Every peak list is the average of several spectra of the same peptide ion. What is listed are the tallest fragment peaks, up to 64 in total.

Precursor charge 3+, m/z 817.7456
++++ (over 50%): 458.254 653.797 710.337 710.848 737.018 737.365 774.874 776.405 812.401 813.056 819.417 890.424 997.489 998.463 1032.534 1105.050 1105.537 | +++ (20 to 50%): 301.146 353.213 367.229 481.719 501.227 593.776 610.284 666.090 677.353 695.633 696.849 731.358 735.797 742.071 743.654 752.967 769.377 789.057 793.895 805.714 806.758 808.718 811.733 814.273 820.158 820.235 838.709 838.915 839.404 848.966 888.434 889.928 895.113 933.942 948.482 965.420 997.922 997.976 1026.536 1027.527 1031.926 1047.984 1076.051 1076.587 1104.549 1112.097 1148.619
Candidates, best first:
1. SGVLTGASHGHAGSSIQQVQSSLDK | 90%
Matched intensity: 41%
Explained peaks: 458.254 is b5, 610.284 is b14^2, 653.797 is b15^2, 677.353 is y6, 710.337 is b16^2, 710.848 is b16^2 isotope, 776.405 is y7, 811.733 is precursor-H2O^3, 812.401 is y16-H2O^2, 889.928 is y17^2, 890.424 is y17^2 isotope, 997.489 is y20^2, 997.976 is y20^2 isotope, 998.463 is y20^2 2nd isotope, 1032.534 is y9, 1047.984 is y21^2, 1104.549 is y22^2, 1105.050 is y22^2 isotope, 1105.537 is y22^2 2nd isotope

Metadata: Sample species: Zea mays. Peptides were fragmented with CID.